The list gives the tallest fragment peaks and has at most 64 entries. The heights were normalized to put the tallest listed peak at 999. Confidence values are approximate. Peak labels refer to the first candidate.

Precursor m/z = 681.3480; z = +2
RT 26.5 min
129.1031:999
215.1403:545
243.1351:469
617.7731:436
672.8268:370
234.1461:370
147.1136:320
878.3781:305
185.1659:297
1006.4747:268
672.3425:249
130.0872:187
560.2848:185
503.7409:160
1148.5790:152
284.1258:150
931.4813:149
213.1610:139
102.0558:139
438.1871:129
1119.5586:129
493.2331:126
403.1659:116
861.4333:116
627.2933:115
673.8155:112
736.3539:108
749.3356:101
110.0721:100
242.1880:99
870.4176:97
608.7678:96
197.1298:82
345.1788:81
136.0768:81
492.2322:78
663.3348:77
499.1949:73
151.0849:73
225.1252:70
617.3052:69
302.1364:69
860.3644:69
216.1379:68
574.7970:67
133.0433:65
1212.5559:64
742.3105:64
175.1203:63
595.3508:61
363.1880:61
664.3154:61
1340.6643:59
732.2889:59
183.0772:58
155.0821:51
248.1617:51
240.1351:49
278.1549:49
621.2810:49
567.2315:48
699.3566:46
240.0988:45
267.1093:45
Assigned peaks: 147.1136 y_1, 234.1461 y_2, 363.1880 y_3, 492.2322 y_4, 621.2810 y_5, 749.3356 y_6, 878.3781 y_7, 1006.4747 y_8, 503.7409 y_8++, 1119.5586 y_9, 560.2848 y_9++, 243.1351 b_2, 129.1031 y_1-H2O, 130.0872 y_1-NH3, 216.1379 y_2-H2O, 345.1788 y_3-H2O, 302.1364 y_5-H2O++, 860.3644 y_7-H2O, 225.1252 b_2-H2O, 595.3508 b_5-H2O, 102.0558 a_1, 215.1403 a_2, 672.3425 precursor-H2O++, 242.1880 int. LK
Candidate sequences:
1. ELLKEQEEESK, 99%
Chemical formula: C57H96N14O24
Theoretical neutral mass: 1360.6722 Da
Precursor mass error: +6.8 ppm
Intensity explained: 55%
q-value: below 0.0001

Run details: Source species: Candida albicans. Sample conditions: material: isolated mitochondria; extract: FASP trypsin digest. Protease: trypsin. The spectra come from LTQ Orbitrap Elite, and fragmentation was by HCD.